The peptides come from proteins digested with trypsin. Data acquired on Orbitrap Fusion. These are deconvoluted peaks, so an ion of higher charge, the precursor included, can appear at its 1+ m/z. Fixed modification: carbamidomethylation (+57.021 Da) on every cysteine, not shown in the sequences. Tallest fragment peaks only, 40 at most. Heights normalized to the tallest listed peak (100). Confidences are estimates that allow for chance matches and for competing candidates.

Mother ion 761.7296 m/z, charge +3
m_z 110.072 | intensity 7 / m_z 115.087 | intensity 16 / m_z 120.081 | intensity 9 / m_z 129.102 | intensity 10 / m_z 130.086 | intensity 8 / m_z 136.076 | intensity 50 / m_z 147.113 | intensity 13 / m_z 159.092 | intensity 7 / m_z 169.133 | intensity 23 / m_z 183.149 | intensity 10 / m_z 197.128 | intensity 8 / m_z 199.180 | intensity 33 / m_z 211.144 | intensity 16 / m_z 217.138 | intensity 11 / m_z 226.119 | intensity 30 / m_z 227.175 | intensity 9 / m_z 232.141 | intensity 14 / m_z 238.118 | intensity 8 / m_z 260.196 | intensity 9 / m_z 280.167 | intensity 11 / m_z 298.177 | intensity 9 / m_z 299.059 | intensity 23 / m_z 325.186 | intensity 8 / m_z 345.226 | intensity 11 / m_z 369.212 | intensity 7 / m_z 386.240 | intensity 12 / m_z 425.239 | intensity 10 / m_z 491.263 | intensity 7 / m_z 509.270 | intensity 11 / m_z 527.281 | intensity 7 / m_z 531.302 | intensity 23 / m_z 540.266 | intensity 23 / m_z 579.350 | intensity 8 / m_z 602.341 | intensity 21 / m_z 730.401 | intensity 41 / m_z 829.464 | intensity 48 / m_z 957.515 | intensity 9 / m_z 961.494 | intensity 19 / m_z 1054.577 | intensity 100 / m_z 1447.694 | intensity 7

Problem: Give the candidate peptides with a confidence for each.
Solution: GTPVTAPLVDDYPQVQAWLGR, secure

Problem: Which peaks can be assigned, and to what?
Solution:
| m/z | ion |
|---|---|
| 136.076 | imm. Y |
| 159.092 | imm. W |
| 169.133 | internal PV-CO |
| 183.149 | internal PL-CO |
| 197.128 | internal PV |
| 211.144 | internal PL |
| 226.119 | internal PQ |
| 232.141 | y2+ |
| 238.118 | b3-H2O+ |
| 280.167 | internal TPV-H2O |
| 298.177 | internal TPV |
| 325.186 | internal PQV |
| 345.226 | y3+ |
| 369.212 | internal PVTA |
| 425.239 | internal PLVD |
| 509.270 | b6-H2O+ |
| 527.281 | b6+ |
| 531.302 | y4+ |
| 540.266 | internal PLVDD |
| 579.350 | internal PVTAPL |
| 602.341 | y5+ |
| 730.401 | y6+ |
| 829.464 | y7+ |
| 957.515 | y8+ |
| 1054.577 | y9+ |
| 1447.694 | y12+ |

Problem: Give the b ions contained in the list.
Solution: b6.

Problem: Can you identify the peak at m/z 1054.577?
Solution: The signal at m/z 1054.577 is annotated y9+: the last 9 residues (PQVQAWLGR), charge 1+.